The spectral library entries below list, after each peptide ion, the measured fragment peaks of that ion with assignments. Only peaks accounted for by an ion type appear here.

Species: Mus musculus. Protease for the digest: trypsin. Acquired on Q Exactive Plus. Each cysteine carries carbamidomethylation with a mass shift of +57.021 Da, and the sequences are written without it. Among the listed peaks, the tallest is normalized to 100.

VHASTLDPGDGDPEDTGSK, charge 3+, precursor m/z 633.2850
147.112 6 y1
155.082 5 int PG
199.109 3 int PE-CO
209.104 5 int HA
215.140 4 int TL
227.104 3 int PE
237.134 40 b2
270.108 29 int DPG
291.167 5 y3
308.171 28 b3
327.131 6 int PGDG
342.130 7 int DPE
367.171 32 y7²⁺
392.216 20 y4
395.207 4 b4
478.241 7 b5-H2O
488.242 4 b10-H2O²⁺
496.251 6 b5
507.244 11 y5
587.752 19 y12²⁺
591.319 16 b6-H2O
609.342 7 b6
636.289 13 y6
706.353 6 b7-H2O
715.328 5 y7-H2O
724.362 60 b7
733.336 100 y7
822.368 6 y17-H2O²⁺
848.373 4 y8
905.392 15 y9
1020.419 6 y10
1077.452 14 y11
1174.507 4 y12
Confidence: 99%

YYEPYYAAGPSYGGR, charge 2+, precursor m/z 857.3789
289.161 9 y3
299.138 100 a2
327.133 53 b2
424.186 18 int PYY
456.175 9 b3
629.793 18 y12²⁺
636.308 32 y6
693.330 64 y7
764.367 55 y8
835.405 63 y9
998.466 34 y10
1258.581 61 y12
Confidence: 99%

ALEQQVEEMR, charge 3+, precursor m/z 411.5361
86.097 100 imm. L/I
101.071 15 imm. Q
102.055 13 imm. E
104.053 17 imm. M
112.087 4 imm. R-NH3
157.133 25 a2
158.092 9 y1-NH3
175.119 48 y1
185.128 12 b2
306.159 13 y2
435.202 13 y3
442.227 3 b4
546.234 7 y4-H2O
564.242 33 y4
570.282 2 b5
663.306 4 y5
Confidence: 99%

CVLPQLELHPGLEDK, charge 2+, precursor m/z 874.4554
129.102 10 y1-H2O
130.086 5 y1-NH3
147.112 11 y1
198.123 3 int PQ-CO
226.118 24 int PQ
232.111 97 a2
243.133 5 int LE
260.106 100 b2
262.140 4 y2
339.201 5 int LPQ
345.193 3 a3
373.191 25 b3
446.240 4 y8-NH3²⁺
468.243 6 int PQLE
581.327 6 int PQLEL
640.327 5 y6-H2O
658.339 49 y6
670.852 4 b12-NH3²⁺
688.361 36 y12²⁺
718.388 26 int PQLELH
744.909 12 y13²⁺
777.391 5 y7-H2O
795.405 20 y7
908.479 11 y8
1037.527 14 y9
1150.604 17 y10
1358.704 4 y12-NH3
1375.717 73 y12
1488.807 7 y13
Confidence: 99%